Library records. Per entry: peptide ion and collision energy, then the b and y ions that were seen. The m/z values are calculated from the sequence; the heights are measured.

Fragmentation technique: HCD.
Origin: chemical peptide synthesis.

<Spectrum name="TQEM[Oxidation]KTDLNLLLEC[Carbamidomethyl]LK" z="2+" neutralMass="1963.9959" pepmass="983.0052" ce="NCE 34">
<MZ>147.113 230.114 260.197 359.156 420.228 506.192 539.248 549.270 595.790 634.286 652.332 662.354 730.413 775.438 803.931 850.361 868.452 888.522 963.445 1002.565 1115.649 1190.572 1230.676 1331.724 1459.819</MZ>
<intensity>0.347 1.000 0.248 0.587 0.898 0.127 0.194 0.791 0.222 0.071 0.095 0.825 0.096 0.482 0.113 0.088 0.081 0.210 0.145 0.318 0.277 0.161 0.332 0.631 0.331</intensity>
<assignment>"y1" "b2" "y2" "b3" "y3" "b4" "b9^2" "y4" "b10^2" "b5" "b11^2" "y5" "y12^2" "y6" "y13^2" "b7" "y14^2" "y7" "b8" "y8" "y9" "b10" "y10" "y11" "y12"</assignment>
</Spectrum>

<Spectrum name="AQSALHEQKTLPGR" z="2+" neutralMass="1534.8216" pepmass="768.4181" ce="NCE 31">
<MZ>175.119 200.103 232.140 287.135 329.193 358.172 442.277 464.764 471.256 533.294 543.325 589.836 608.315 625.354 668.870 671.420 732.900 737.358 799.478 865.416 928.521 993.511 1065.580 1094.559 1178.664 1207.643 1249.701 1336.733 1361.717</MZ>
<intensity>0.114 0.278 0.051 0.144 1.000 0.174 0.244 0.015 0.092 0.630 0.361 0.251 0.304 0.255 0.650 0.256 0.075 0.275 0.457 0.164 0.732 0.146 0.839 0.075 0.275 0.284 0.093 0.265 0.033</intensity>
<assignment>"y1" "b2" "y2" "b3" "y3" "b4" "y4" "y8^2" "b5" "y9^2" "y5" "y10^2" "b6" "y11^2" "y12^2" "y6" "y13^2" "b7" "y7" "b8" "y8" "b9" "y9" "b10" "y10" "b11" "y11" "y12" "b13"</assignment>
</Spectrum>

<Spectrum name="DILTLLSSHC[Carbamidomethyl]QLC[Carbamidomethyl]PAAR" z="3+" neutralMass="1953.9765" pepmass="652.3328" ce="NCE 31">
<MZ>175.119 229.118 342.202 414.246 443.250 556.758 574.277 600.274 643.790 687.361 700.332 756.874 807.398 815.419 843.482 863.940 975.450 1286.573</MZ>
<intensity>0.128 0.694 0.208 0.274 0.153 0.203 0.216 0.122 0.455 0.100 0.815 0.693 1.000 0.146 0.367 0.827 0.166 0.093</intensity>
<assignment>"y1" "b2" "b3" "y4" "b4" "y9^2" "y5" "y10^2" "y11^2" "y6" "y12^2" "y13^2" "y14^2" "y7" "b8" "y15^2" "y8" "y11"</assignment>
</Spectrum>

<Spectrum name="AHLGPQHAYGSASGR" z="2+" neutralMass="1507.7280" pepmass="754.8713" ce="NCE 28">
<MZ>175.119 209.103 319.172 322.187 379.209 534.263 565.771 594.281 650.823 697.326 719.353 741.379 768.363 905.422 1130.534 1187.555 1300.639</MZ>
<intensity>0.062 0.703 0.046 0.603 0.134 0.057 0.156 0.336 1.000 0.153 0.237 0.078 0.213 0.089 0.308 0.731 0.267</intensity>
<assignment>"y1" "b2" "y3" "b3" "b4" "y6" "y11^2" "y12^2" "y13^2" "y7" "y14^2" "b7" "y8" "y9" "y11" "y12" "y13"</assignment>
</Spectrum>